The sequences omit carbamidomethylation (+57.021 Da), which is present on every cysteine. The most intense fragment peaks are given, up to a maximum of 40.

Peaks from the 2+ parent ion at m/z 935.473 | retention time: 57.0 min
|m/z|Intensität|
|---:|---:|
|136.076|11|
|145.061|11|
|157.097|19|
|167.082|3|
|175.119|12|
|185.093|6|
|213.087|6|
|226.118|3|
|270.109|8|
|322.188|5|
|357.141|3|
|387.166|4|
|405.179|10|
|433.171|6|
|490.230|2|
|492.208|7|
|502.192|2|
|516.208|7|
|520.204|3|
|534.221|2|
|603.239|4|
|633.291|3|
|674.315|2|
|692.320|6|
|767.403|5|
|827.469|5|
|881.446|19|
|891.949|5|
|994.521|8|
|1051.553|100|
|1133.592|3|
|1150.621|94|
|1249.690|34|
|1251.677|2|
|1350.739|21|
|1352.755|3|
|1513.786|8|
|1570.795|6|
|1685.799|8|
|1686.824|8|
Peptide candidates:
1. SPN[Deamidated]GYTVVGINSSSAIFR: good, 95%
Formula: C82H128N22O28 | Matched intensity: 83% | Cleavages seen: 12 of 17 | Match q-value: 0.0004 | Protein match: Trypsin domain-containing protein (TPE_2799, S6A5D3) | Protein positions: 212-229 | Neutral mass: 1868.931 Da
Fragment ions: {"imm(Y)": 136.076, "a2": 157.097, "b2-H2O": 167.082, "y1": 175.119, "b2": 185.093, "int. PN[Deamidated]": 213.087, "int. PN[Deamidated]G": 270.109, "y2": 322.188, "b4": 357.141, "int. PN[Deamidated]GY": 433.171, "a5": 492.208, "b5-H2O": 502.192, "b5": 520.204, "int. PN[Deamidated]GYT": 534.221, "b6-H2O": 603.239, "int. PN[Deamidated]GYTV": 633.291, "y7": 767.403, "y8": 881.446, "y17^2": 891.949, "y9": 994.521, "y10": 1051.553, "y11-NH3": 1133.592, "y11": 1150.621, "y12": 1249.690, "y13": 1350.739, "y14": 1513.786}

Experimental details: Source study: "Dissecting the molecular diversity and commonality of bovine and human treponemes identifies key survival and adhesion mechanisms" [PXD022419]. Conditions of this sample: organism: Treponema pedis; material: cell pellet. The proteins had been digested by trypsin. Acquisition instrument: Q Exactive.